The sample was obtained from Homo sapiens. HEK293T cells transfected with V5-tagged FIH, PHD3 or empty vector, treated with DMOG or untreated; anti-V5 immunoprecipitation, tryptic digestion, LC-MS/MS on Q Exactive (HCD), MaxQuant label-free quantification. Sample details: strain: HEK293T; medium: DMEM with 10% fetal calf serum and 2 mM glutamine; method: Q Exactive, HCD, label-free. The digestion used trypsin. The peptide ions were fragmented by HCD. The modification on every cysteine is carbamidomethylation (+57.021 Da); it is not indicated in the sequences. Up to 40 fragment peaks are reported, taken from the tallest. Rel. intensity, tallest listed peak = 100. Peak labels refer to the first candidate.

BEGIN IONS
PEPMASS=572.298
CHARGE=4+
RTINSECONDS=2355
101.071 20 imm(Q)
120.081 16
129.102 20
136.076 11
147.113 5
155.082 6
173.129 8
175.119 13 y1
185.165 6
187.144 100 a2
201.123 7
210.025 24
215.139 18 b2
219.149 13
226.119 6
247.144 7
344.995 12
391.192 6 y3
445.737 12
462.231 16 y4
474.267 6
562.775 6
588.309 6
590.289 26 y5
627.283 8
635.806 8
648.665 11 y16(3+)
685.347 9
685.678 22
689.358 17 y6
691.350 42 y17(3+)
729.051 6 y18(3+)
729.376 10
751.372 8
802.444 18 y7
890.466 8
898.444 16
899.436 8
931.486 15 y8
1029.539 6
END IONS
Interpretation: TLQQEREDLNKELVQASER - secure, 99%
Modified residues: none
Calculated monoisotopic mass: 2285.1612 Da
Bonds covered: 10 of 18
Observed mass: 2285.163 Da